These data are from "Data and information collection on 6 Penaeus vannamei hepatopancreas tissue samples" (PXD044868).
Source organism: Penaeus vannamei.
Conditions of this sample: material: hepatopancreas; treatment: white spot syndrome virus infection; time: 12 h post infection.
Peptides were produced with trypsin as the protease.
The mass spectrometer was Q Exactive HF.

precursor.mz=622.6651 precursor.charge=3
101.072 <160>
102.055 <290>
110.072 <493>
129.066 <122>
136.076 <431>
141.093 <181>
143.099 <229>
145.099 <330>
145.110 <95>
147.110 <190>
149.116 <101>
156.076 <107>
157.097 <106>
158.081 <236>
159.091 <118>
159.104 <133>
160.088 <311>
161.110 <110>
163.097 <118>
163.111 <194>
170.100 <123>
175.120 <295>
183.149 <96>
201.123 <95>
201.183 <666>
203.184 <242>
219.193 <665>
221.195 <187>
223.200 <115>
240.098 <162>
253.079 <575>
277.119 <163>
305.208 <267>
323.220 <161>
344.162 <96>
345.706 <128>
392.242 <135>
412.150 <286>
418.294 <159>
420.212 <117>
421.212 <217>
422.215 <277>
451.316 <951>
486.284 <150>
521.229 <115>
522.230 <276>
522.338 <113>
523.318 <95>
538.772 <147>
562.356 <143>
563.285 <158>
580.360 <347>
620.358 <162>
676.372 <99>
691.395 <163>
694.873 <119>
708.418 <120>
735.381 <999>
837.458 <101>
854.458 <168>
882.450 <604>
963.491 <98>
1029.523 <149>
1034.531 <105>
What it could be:
- (itraq8)-SLDDFFEQEK(itraq8) - 99%
Chemical formula: C70[13C]14H128N18[15N]2O27
Calculated mass: 1864.9668 Da
Share of listed intensity explained: 32%
Bonds covered: 8 of 9
From protein: NACHT domain-containing protein (C7M84_023526, A0A423U3L0)
Protein positions: 39-48
Protein's organism: Penaeus vannamei
Measured neutral mass: 1864.973 Da
Residues whose order the peaks leave open: L2-D3
Peak labels: 451.316 y1+; 580.360 y2+; 708.418 y3+; 837.458 y4+; 392.242 b1+; 620.358 b3+; 735.381 b4+; 882.450 b5+; 1029.523 b6+; 562.356 y2-H2O+; 691.395 y3-NH3+; 345.706 y3-H2O++; 854.458 a5+; 101.072 immonium Q; 102.055 immonium E